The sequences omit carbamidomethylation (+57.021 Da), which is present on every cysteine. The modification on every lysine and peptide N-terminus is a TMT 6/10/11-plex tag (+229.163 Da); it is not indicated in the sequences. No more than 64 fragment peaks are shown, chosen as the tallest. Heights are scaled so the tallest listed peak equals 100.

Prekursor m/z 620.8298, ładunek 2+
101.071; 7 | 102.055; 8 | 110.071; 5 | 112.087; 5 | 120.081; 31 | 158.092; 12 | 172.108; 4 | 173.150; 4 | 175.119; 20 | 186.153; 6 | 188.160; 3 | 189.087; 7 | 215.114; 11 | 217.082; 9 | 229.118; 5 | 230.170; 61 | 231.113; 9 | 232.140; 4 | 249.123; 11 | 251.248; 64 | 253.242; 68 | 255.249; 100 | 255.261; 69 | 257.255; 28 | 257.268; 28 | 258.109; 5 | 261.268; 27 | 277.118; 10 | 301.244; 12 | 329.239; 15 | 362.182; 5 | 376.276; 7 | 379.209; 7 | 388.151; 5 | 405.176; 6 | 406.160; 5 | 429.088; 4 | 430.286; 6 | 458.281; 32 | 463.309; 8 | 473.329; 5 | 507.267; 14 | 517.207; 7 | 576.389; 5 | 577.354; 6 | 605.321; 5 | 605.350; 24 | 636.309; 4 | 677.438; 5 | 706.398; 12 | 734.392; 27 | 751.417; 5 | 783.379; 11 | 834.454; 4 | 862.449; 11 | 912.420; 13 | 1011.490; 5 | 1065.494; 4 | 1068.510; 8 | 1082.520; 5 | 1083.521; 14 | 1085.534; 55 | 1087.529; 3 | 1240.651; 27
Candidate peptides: {"VEFEQFGR": "99%"}
Mass error: -0.0 ppm | Bond coverage: 7 of 7 | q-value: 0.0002 | Protein: Hyaluronidase (A0A3Q2CIJ5) | Organism: Cyprinodon variegatus | Observed mass: 1239.645 Da
Fragment assignments: Q immonium at 101.071 | E immonium at 102.055 | R-NH3 immonium at 112.087 | F immonium at 120.081 | y1-NH3 at 158.092 | y1 at 175.119 | y2-NH3 at 215.114 | intact tag at 230.170 | y2 at 232.140 | a1 at 301.244 | b1 at 329.239 | y3-NH3 at 362.182 | y3 at 379.209 | internal-EFE-H2O at 388.151 | internal-FEQ at 405.176 | internal-EFE at 406.160 | a2 at 430.286 | b2 at 458.281 | y4 at 507.267 | a3 at 577.354 | b3 at 605.350 | y5 at 636.309 | a4 at 706.398 | b4 at 734.392 | y6 at 783.379 | a5 at 834.454 | b5 at 862.449 | y7 at 912.420 | precursor at 1240.651

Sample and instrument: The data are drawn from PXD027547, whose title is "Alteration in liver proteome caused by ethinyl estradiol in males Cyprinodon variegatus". The sample analysed here came from Cyprinodon variegatus. Conditions of this sample: run type: fraction series; material: liver; sex: male; TMT mix: 5 ethinyl estradiol 100 ng/L pools and 5 solvent control (DMSO) pools; time: 7 days exposure. Proteolytic enzyme: trypsin. Spectra were acquired on LTQ Orbitrap Elite.